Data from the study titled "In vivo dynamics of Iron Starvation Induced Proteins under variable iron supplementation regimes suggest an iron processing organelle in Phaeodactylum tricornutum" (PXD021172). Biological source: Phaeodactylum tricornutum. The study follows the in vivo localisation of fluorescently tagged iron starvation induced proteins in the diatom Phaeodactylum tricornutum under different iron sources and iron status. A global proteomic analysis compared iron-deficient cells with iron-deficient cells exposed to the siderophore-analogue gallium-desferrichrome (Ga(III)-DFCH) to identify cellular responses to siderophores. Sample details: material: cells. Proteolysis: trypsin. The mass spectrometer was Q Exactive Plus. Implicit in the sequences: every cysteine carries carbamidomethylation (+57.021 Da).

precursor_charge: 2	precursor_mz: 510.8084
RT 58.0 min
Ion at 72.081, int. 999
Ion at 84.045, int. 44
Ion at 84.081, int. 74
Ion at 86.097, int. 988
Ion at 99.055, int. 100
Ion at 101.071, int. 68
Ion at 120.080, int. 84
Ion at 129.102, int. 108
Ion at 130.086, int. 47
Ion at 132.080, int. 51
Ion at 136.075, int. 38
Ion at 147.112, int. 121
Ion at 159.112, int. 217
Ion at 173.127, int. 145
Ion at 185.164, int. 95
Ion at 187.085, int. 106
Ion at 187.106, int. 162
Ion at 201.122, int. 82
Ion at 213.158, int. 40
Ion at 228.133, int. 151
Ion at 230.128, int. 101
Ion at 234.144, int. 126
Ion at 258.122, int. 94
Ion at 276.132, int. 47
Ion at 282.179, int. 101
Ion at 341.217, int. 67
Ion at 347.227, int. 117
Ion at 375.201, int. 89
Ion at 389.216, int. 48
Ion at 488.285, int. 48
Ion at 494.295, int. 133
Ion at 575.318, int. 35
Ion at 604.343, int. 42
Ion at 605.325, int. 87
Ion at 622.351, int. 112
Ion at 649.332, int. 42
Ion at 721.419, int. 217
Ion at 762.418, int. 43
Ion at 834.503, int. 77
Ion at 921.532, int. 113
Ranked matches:
1. VSIVQFLSK (confident, 99%)
Theoretical neutral mass: 1019.6015 Da | Share of listed intensity explained: 89% | Cleavages seen: 8 of 8 | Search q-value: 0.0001 | Protein match: FAD-binding domain-containing protein (PTTT1_LOCUS5218, A0A8J9S087) | Location: 283-291 | Species: Phaeodactylum tricornutum
Explained peaks: V immonium = 72.081, L/I immonium = 86.097, a2 = 159.112, y6 = 721.419, b2 = 187.106, int. VQ = 228.133, int. SI-CO = 173.127, y4 = 494.295, y2 = 234.144, y1 = 147.112, y3 = 347.227, y8 = 921.532, y5 = 622.351, y1-H2O = 129.102, b3-H2O = 282.179, int. IV-CO = 185.164, int. VQF = 375.201, y5-NH3 = 605.325, F immonium = 120.080, int. SI = 201.122, y7 = 834.503, K-NH3 immonium = 84.081, Q immonium = 101.071, int. IVQ = 341.217, int. IVQF = 488.285, int. QFL = 389.216, int. QF = 276.132, y1-NH3 = 130.086, Q-NH3 immonium = 84.045, y5-H2O = 604.343, int. IV = 213.158